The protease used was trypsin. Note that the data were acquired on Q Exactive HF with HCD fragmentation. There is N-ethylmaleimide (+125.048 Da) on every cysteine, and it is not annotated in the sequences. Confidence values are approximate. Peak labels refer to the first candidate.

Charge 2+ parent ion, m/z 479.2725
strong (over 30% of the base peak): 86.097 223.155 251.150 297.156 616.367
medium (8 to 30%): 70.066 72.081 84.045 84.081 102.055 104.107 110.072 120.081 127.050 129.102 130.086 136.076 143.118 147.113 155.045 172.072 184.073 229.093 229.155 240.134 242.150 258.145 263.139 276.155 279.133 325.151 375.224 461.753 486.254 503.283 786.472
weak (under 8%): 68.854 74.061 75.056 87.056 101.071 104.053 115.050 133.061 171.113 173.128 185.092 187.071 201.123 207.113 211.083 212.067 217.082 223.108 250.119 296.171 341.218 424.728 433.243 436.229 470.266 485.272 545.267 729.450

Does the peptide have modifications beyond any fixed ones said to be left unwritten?
No, none to report.

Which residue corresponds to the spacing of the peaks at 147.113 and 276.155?
It works out to 129.042, which fits glutamate (E) (residue mass 129.043).

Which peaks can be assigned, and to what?
147.113 [y1], 276.155 [y2], 375.224 [y3], 503.283 [y4], 616.367 [y5], 729.450 [y6], 786.472 [y7], 172.072 [b2], 229.093 [b3], 129.102 [y1-H2O], 130.086 [y1-NH3], 258.145 [y2-H2O], 485.272 [y4-H2O], 486.254 [y4-NH3], 155.045 [b2-NH3], 211.083 [b3-H2O], 212.067 [b3-NH3], 325.151 [b4-NH3], 470.266 [precursor-H2O(2+)], 341.218 [internal IQV], 72.081 [imm. V], 84.045 [imm. E-H2O], 84.081 [imm. K-NH3], 86.097 [imm. L/I], 87.056 [imm. N], 101.071 [imm. Q], 102.055 [imm. E]

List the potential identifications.
GNGLIQVEK
Chance of being right: 99%

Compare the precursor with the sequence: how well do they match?
By calculation the m/z is 479.2718, which means an error of +1.4 ppm.

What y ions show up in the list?
y1, y2, y3, y4, y5, y6 and y7.

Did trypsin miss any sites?
No missed cleavages.

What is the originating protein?
Papilin (mig-6, O76840), residues 277 to 285.